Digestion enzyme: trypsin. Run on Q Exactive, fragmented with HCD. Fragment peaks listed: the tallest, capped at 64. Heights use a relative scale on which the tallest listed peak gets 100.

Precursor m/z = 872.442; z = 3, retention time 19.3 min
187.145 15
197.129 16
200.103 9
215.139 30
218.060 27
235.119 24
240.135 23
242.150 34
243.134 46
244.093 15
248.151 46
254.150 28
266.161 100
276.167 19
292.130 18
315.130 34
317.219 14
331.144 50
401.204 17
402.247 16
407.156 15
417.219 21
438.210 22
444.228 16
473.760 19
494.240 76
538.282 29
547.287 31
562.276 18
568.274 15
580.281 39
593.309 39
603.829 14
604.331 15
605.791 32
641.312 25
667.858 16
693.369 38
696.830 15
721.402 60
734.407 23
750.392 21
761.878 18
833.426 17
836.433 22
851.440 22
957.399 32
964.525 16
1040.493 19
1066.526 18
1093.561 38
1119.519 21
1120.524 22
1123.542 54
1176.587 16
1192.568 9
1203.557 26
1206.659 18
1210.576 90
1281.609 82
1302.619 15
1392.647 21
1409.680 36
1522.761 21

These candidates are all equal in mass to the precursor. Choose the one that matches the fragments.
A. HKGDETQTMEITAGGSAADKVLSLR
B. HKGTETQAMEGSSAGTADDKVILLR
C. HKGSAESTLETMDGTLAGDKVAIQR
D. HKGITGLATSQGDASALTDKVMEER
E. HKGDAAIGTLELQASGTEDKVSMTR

Answer: E, HKGDAAIGTLELQASGTEDKVSMTR.

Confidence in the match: confident
Fragment assignments:
276.167,y2
494.240,y4
593.309,y5
721.402,y6
836.433,y7
1066.526,y9
1123.542,y10
562.276,y10^2+
1210.576,y11
605.791,y11^2+
1281.609,y12
641.312,y12^2+
1409.680,y13
1522.761,y14
761.878,y14^2+
266.161,b2
438.210,b4
580.281,b6
693.369,b7
750.392,b8
851.440,b9
964.525,b10
1093.561,b11
547.287,b11^2+
1206.659,b12
603.829,b12^2+
667.858,b13^2+
1192.568,y11-H2O
1392.647,y13-NH3
696.830,y13-NH3^2+
248.151,b2-H2O
833.426,b9-H2O
417.219,b9-H2O^2+
473.760,b10-H2O^2+
538.282,b11-H2O^2+
187.145,internal-TL-CO
197.129,internal-TL-H2O
200.103,internal-QA
215.139,internal-TL
242.150,internal-LQ
243.134,internal-LE
244.093,internal-GDA
315.130,internal-GDAA
401.204,internal-GTLE
604.331,b12^2+ iso1